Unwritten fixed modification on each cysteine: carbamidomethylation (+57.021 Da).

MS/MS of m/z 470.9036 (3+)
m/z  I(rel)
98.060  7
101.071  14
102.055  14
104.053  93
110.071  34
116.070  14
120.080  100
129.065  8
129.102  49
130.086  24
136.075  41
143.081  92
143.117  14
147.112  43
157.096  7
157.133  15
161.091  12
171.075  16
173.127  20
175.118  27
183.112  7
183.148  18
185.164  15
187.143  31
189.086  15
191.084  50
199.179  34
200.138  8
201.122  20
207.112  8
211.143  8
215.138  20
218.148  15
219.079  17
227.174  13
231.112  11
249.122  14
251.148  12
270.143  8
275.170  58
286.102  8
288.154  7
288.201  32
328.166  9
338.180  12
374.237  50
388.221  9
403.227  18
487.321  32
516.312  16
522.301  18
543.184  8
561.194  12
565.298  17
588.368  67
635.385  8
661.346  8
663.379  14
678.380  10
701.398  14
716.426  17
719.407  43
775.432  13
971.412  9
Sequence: SMSTDGLMTLVGAK
Estimated confidence: 99%
Theoretical neutral mass: 1409.6894 Da
Error: -0.3 ppm
Intensity explained: 40%
Cleavages seen: 8 of 13
Taxon: Sparus aurata
Measured neutral mass: 1409.689 Da
Assignments: y1+ 147.112, y2+ 218.148, y3+ 275.170, y4+ 374.237, y5+ 487.321, y6+ 588.368, y7+ 719.407, b2+ 219.079, y1-H2O+ 129.102, y1-NH3+ 130.086, y2-H2O+ 200.138, y2-NH3+ 201.122, y7-H2O+ 701.398, b6-H2O+ 561.194, a2+ 191.084, imm. M 104.053

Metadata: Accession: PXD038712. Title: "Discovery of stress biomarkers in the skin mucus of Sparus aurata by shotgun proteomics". The sample was obtained from Sparus aurata. Sample conditions: material: skin mucus; treatment: hypoxia. Peptides were produced with trypsin as the protease. For these measurements the instrument was Q Exactive.